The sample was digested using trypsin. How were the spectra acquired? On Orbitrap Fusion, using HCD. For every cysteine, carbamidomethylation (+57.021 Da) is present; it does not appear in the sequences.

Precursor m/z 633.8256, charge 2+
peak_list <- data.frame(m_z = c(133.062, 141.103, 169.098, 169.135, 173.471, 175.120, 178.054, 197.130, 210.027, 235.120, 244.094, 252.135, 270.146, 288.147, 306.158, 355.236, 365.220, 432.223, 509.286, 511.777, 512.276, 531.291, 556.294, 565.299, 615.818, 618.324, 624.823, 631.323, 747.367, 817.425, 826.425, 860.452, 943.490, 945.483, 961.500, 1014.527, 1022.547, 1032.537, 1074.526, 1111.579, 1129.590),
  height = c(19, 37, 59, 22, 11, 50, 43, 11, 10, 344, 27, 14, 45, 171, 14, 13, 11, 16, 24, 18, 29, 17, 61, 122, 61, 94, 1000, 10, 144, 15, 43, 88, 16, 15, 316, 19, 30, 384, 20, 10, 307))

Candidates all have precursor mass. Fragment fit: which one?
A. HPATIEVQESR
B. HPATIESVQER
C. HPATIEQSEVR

The answer is B, HPATIESVQER.

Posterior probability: 0.99
Ion assignments: [(624.823, "precursor-H2O++"), (1032.537, "y9"), (235.120, "b2"), (961.500, "y8"), (1129.590, "y10"), (288.147, "b3-H2O"), (747.367, "y6"), (565.299, "y10++"), (618.324, "y5"), (860.452, "y7"), (556.294, "y10-H2O++"), (169.098, "int PA"), (175.120, "y1"), (270.146, "int PAT"), (141.103, "int PA-CO"), (512.276, "int PATIE"), (1074.526, "b10-H2O"), (1014.527, "y9-H2O"), (531.291, "y4"), (432.223, "y3"), (943.490, "y8-H2O"), (817.425, "b8-H2O"), (945.483, "b9-H2O"), (252.135, "int PAT-H2O"), (306.158, "b3"), (1111.579, "y10-H2O"), (631.323, "b6-H2O")]